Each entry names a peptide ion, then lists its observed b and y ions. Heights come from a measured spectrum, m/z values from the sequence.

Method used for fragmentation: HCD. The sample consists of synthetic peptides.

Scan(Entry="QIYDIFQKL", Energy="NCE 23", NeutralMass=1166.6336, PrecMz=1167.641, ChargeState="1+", ions=[
    (388.2554,0.22,"y3"),
    (520.2402,0.30,"b4"),
    (535.3239,0.64,"y4"),
    (633.3243,0.53,"b5"),
    (648.4079,0.47,"y5"),
    (780.3926,0.63,"b6"),
    (908.4512,0.87,"b7"),
    (926.4982,0.23,"y7"),
    (1036.5463,1.00,"b8")
])

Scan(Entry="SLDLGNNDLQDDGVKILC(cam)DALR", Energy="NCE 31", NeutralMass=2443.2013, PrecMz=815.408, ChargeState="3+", ions=[
    (175.1190,0.11,"y1"),
    (201.1234,0.68,"b2"),
    (288.2030,0.02,"y2"),
    (316.1503,1.00,"b3"),
    (359.2401,0.19,"y3"),
    (429.2344,0.04,"b4"),
    (474.2671,0.06,"y4"),
    (486.2558,0.03,"b5"),
    (494.7841,0.06,"y8 2+"),
    (572.8290,0.08,"y10 2+"),
    (600.2988,0.01,"b6"),
    (630.3425,0.10,"y11 2+"),
    (634.2977,0.15,"y5"),
    (687.8559,0.13,"y12 2+"),
    (747.3818,0.30,"y6"),
    (751.8852,0.19,"y13 2+"),
    (808.4272,0.27,"y14 2+"),
    (860.4658,0.20,"y7"),
    (865.9407,0.23,"y15 2+"),
    (922.9622,0.23,"y16 2+"),
    (979.9836,0.23,"y17 2+"),
    (988.5608,0.15,"y8"),
    (1008.4944,0.95,"y18 2+"),
    (1065.0364,0.21,"y19 2+"),
    (1122.5499,0.31,"y20 2+"),
    (1144.6506,0.15,"y10"),
    (1259.6776,0.09,"y11"),
    (1374.7046,0.08,"y12"),
    (1502.7632,0.06,"y13")
])

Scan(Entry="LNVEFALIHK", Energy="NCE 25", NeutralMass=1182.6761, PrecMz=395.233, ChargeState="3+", ions=[
    (147.1128,0.64,"y1"),
    (228.1343,1.00,"b2"),
    (255.6736,0.14,"y4 2+"),
    (284.1717,0.80,"y2"),
    (291.1921,0.05,"y5 2+"),
    (327.2027,0.10,"b3"),
    (364.7263,0.18,"y6 2+"),
    (397.2558,0.52,"y3"),
    (429.2476,0.10,"y7 2+"),
    (456.2453,0.16,"b4"),
    (478.7818,0.48,"y8 2+"),
    (510.3398,0.54,"y4"),
    (535.8033,0.39,"y9 2+"),
    (581.3770,0.57,"y5"),
    (603.3137,0.08,"b5"),
    (728.4454,0.82,"y6"),
    (857.4880,0.98,"y7")
])

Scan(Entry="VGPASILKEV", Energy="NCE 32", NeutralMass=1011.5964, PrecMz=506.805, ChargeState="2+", ions=[
    (118.0863,0.22,"y1"),
    (157.0972,0.16,"b2"),
    (247.1288,0.05,"y2"),
    (254.1499,0.12,"b3"),
    (325.1870,0.06,"b4"),
    (375.2238,0.35,"y3"),
    (380.2342,0.04,"y7 2+"),
    (428.7606,1.00,"y8 2+"),
    (448.2660,0.08,"b9 2+"),
    (457.2713,0.08,"y9 2+"),
    (488.3079,0.25,"y4"),
    (601.3920,0.15,"y5"),
    (688.4240,0.54,"y6"),
    (759.4611,0.29,"y7"),
    (856.5139,0.12,"y8"),
    (895.5247,0.09,"b9"),
    (913.5353,0.33,"y9")
])

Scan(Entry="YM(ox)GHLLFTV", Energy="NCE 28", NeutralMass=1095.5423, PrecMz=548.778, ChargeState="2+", ions=[
    (118.0863,0.38,"y1"),
    (219.1339,1.00,"y2"),
    (309.6389,0.04,"b5 2+"),
    (311.1060,0.06,"b2"),
    (366.1809,0.14,"b6 2+"),
    (439.7151,0.17,"b7 2+"),
    (490.2390,0.22,"b8 2+"),
    (505.1864,0.14,"b4"),
    (618.2704,0.32,"b5"),
    (731.3545,0.83,"b6"),
    (786.4509,0.11,"y7"),
    (878.4229,0.91,"b7"),
    (933.4863,0.06,"y8"),
    (979.4706,0.26,"b8")
])

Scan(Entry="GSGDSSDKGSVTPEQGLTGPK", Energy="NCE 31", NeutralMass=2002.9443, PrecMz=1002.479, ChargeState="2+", ions=[
    (145.0608,0.03,"b2"),
    (147.1128,0.04,"y1"),
    (244.1656,0.22,"y2"),
    (301.1870,0.40,"y3"),
    (317.1092,0.07,"b4"),
    (402.2347,0.37,"y4"),
    (404.1412,0.09,"b5"),
    (491.1732,0.05,"b6"),
    (515.3188,0.07,"y5"),
    (572.3402,0.22,"y6"),
    (606.2002,0.15,"b7"),
    (699.8830,0.22,"y14 2+"),
    (700.3988,0.22,"y7"),
    (734.2952,0.13,"b8"),
    (757.3965,0.05,"y15 2+"),
    (791.3166,0.16,"b9"),
    (800.9125,0.06,"y16 2+"),
    (844.4285,0.16,"y17 2+"),
    (878.3486,0.11,"b10"),
    (901.9420,0.03,"y18 2+"),
    (926.4942,1.00,"y9"),
    (930.4527,0.05,"y19 2+"),
    (977.4171,0.18,"b11"),
    (1027.5419,0.60,"y10"),
    (1078.4647,0.24,"b12"),
    (1126.6102,0.13,"y11"),
    (1213.6423,0.17,"y12"),
    (1270.6637,0.64,"y13"),
    (1304.5601,0.04,"b14"),
    (1398.7587,0.11,"y14"),
    (1489.6401,0.03,"b16"),
    (1513.7856,0.06,"y15"),
    (1602.7242,0.03,"b17")
])

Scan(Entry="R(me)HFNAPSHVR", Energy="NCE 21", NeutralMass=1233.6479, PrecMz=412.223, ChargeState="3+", ions=[
    (175.1190,0.03,"y1"),
    (228.1293,0.07,"b3 2+"),
    (285.1508,1.00,"b4 2+"),
    (298.1692,0.67,"y5 2+"),
    (308.1830,0.12,"b2"),
    (320.6693,0.77,"b5 2+"),
    (333.6877,0.09,"y6 2+"),
    (390.7092,0.07,"y7 2+"),
    (411.2463,0.08,"y3"),
    (412.7117,0.14,"b7 2+"),
    (455.2514,0.03,"b3"),
    (464.2434,0.07,"y8 2+"),
    (481.2412,0.03,"b8 2+"),
    (498.2783,0.18,"y4"),
    (569.2943,0.13,"b4"),
    (595.3311,0.87,"y5"),
    (640.3314,0.36,"b5"),
    (666.3682,0.12,"y6"),
    (780.4111,0.02,"y7")
])